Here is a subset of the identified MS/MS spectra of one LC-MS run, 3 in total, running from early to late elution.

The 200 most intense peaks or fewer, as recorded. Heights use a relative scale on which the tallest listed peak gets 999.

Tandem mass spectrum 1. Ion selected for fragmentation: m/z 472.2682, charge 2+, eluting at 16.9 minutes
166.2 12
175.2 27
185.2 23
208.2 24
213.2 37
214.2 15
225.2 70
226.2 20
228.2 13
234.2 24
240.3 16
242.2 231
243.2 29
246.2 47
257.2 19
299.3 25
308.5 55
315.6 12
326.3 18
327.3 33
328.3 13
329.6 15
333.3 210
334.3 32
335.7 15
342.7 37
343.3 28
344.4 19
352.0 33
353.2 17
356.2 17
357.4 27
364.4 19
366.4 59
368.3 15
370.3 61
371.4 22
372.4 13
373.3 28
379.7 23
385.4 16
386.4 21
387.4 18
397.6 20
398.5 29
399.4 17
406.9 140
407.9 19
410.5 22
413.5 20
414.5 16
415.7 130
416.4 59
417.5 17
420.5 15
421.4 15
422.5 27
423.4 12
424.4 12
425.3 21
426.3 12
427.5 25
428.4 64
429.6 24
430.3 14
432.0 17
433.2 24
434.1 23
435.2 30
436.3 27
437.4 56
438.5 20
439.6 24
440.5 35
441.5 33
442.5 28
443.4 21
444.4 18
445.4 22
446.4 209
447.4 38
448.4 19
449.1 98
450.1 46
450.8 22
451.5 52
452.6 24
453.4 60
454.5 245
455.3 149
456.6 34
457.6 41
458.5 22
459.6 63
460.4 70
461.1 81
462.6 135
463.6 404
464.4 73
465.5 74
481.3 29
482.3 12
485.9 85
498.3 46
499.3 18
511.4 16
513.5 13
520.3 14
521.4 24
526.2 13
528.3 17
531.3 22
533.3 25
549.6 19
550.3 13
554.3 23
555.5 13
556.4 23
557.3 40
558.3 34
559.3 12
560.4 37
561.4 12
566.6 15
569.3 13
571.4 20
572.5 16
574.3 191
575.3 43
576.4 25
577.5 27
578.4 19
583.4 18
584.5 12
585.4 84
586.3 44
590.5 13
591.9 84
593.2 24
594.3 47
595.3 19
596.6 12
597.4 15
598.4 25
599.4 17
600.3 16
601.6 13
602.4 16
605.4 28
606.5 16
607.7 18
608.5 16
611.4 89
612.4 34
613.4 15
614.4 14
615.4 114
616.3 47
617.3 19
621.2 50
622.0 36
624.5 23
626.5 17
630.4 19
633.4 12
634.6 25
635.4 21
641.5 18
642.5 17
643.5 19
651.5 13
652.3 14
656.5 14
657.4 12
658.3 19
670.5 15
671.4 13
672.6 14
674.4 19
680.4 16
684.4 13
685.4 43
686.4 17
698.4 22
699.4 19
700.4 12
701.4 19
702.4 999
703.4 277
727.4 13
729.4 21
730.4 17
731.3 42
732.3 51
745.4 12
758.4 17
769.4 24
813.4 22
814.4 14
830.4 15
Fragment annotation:
175.2 y1
225.2 b2-NH3
242.2 b2
246.2 y2
333.3 y3
370.3 b3
406.9 y7-H2O^2
415.7 y7^2
446.4 y4
447.4 y4 13C
463.6 parent-H2O^2
498.3 b4
499.3 b4 13C
574.3 y5
575.3 y5 13C
611.4 b5
612.4 b5 13C
698.4 b6
702.4 y6
703.4 y6 13C
769.4 b7
Assignment: IQQQISAR - 99%
Calculated mass: 942.5247 Da; Source protein: Receptor protein-tyrosine kinase (A0A8W8I5B9); Residues: 907-914; Residues whose order the peaks leave open: none

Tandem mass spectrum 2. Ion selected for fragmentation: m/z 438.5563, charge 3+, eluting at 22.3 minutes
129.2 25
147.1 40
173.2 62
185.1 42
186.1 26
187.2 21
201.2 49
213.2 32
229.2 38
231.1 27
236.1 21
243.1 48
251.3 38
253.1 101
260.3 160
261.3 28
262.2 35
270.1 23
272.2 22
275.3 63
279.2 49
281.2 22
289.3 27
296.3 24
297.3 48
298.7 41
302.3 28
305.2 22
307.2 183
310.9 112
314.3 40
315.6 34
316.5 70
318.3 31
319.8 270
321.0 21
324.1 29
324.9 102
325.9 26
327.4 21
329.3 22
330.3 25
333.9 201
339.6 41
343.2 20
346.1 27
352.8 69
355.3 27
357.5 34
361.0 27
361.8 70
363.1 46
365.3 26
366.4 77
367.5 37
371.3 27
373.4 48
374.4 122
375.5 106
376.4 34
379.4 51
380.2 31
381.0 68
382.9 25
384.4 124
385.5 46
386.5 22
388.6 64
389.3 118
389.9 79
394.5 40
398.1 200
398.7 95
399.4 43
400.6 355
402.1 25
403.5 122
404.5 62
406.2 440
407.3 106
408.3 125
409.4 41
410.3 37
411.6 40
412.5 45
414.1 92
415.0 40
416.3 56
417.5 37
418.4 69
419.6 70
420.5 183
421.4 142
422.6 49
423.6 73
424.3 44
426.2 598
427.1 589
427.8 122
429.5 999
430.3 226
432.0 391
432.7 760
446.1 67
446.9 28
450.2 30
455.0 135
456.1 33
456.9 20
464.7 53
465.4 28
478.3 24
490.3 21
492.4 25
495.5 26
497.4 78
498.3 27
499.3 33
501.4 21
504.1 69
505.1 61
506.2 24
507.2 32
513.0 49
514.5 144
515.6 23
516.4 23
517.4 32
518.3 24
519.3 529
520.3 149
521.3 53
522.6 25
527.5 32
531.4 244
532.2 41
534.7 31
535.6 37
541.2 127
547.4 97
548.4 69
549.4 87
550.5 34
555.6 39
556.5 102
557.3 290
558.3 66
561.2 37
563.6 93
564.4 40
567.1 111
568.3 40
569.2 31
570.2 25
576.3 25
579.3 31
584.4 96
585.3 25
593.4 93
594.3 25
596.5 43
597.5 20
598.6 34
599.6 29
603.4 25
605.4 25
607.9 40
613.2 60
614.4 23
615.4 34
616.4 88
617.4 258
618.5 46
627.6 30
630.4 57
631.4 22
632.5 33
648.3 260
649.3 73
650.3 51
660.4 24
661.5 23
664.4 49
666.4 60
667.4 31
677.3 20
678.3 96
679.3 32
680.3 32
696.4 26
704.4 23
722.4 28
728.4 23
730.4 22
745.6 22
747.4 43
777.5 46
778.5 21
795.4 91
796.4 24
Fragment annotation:
253.1 b2
307.2 y2
324.9 y5^2 or b6-H2O^2
333.9 b6^2
374.4 y6^2
389.3 b7-H2O^2 or y3-NH3
398.1 b7^2
400.6 y10^3
406.2 y3
407.3 y3 13C
432.7 parent-H2O^3
455.0 b8^2
519.3 y4
520.3 y4 13C
531.4 y9^2
567.1 b5
568.3 b5 13C
584.4 b10^2
648.3 y5
649.3 y5 13C
666.4 b6
667.4 b6 13C
795.4 b7
796.4 b7 13C
Assignment: DHKGEVEIVC(cam)K - 99%
Calculated mass: 1312.6445 Da; Residues whose order the peaks leave open: K3-E5

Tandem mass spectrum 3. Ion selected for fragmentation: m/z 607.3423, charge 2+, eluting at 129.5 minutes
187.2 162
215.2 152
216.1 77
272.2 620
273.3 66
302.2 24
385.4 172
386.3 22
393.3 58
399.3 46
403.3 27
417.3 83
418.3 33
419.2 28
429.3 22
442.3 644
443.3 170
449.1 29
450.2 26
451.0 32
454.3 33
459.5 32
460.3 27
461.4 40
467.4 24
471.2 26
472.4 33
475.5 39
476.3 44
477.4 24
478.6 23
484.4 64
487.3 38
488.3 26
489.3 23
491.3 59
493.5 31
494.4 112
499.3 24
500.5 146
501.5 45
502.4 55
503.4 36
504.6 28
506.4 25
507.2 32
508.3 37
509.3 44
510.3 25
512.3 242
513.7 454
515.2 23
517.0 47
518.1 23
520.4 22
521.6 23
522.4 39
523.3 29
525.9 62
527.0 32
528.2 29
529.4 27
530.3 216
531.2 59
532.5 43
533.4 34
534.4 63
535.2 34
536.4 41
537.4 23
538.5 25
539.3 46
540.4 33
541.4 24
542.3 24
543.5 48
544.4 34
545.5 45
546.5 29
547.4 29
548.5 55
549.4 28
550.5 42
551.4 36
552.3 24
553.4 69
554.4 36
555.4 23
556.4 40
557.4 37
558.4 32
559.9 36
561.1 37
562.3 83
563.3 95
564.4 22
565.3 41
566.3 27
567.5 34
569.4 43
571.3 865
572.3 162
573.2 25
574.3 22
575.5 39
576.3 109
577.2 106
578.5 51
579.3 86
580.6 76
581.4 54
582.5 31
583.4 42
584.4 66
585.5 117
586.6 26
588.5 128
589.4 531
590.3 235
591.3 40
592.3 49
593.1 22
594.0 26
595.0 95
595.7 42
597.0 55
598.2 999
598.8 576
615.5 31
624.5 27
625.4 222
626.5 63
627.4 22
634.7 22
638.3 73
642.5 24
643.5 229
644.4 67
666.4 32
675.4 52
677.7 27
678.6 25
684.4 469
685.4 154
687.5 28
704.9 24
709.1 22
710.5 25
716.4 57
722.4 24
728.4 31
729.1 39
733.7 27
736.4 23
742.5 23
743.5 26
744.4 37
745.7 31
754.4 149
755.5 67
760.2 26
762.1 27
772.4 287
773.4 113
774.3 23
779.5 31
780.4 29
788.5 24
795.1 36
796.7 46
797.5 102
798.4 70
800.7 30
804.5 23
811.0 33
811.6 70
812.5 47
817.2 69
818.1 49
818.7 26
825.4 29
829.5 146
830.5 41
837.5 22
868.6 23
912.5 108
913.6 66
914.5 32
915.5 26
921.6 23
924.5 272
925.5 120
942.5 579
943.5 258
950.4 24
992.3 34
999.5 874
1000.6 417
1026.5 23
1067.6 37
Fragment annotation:
187.2 a2
215.2 b2
272.2 y2
302.2 b3
385.4 y3
386.3 y3 13C
417.3 b4
442.3 y4
443.3 y4 13C
500.5 y9^2
512.3 b5-H2O
530.3 b5
531.2 b5 13C
571.3 y5
572.3 y5 13C
598.2 parent-H2O^2
625.4 b6-H2O
626.5 b6-H2O 13C
643.5 b6
644.4 b6 13C
666.4 y6-H2O
684.4 y6
685.4 y6 13C
754.4 b7-H2O
755.5 b7-H2O 13C
772.4 b7
773.4 b7 13C
779.5 y7-H2O
797.5 y7
829.5 b8
830.5 b8 13C
912.5 y8
913.6 y8 13C
924.5 b9-H2O
925.5 b9-H2O 13C
942.5 b9
943.5 b9 13C
999.5 y9
1000.6 y9 13C
Assignment: TLSDLIEGLPR - 99%
Calculated mass: 1212.6714 Da; Source protein: Phosphatidylinositol 3-kinase regulatory subunit alpha (CGI_10026383, K1QRS6); Residues: 393-403; Residues whose order the peaks leave open: T1-L2, P10-R11

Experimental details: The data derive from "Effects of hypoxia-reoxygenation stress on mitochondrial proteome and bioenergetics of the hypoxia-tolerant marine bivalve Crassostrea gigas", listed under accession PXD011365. Sample origin: Magallana gigas. The protease used was trypsin. MS/MS fragmentation: CID. Expect fragment mass errors of up to 0.5 m/z.